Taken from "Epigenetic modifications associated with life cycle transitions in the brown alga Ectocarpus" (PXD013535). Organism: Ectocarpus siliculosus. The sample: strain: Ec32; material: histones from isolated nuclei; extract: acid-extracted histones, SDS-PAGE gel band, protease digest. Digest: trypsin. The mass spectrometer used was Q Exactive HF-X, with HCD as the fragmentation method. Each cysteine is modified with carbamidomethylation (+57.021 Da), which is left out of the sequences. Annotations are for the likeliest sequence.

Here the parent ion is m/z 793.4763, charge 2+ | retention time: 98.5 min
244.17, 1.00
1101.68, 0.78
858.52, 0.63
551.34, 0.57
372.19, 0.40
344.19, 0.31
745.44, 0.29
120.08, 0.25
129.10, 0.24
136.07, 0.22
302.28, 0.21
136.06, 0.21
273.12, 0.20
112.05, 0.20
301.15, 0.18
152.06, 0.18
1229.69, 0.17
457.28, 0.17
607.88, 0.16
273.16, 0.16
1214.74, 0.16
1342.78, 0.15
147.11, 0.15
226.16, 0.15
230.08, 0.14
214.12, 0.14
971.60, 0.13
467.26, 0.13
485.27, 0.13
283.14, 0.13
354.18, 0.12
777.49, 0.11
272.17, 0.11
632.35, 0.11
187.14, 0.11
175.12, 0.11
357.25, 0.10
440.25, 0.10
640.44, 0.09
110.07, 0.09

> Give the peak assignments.
y2 244.17; y10 1101.68; y10(2+) 551.34; b5 372.19; a5 344.19; y1-18 129.10; b4 273.12; internal-SGGV 301.15; b13 1229.69; a6 457.28; y11(2+) 607.88; y11 1214.74; b14 1342.78; y1 147.11; y2-18 226.16; internal-GGV 214.12; b6-18 467.26; b6 485.27; b5-18 354.18; y7 777.49; internal-PNIHAV 632.35; y3 357.25; y6 640.44; immonium H 110.07

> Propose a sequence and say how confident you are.
ASGGVLPNIHAVLLPK - confident

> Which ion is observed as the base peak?
The m/z 244.17 peak is y2, meaning the last 2 residues (PK), charge 1+.

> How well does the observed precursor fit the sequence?
The calculated m/z is 793.4749, so the error is +1.8 ppm.

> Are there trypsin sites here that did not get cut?
No, none.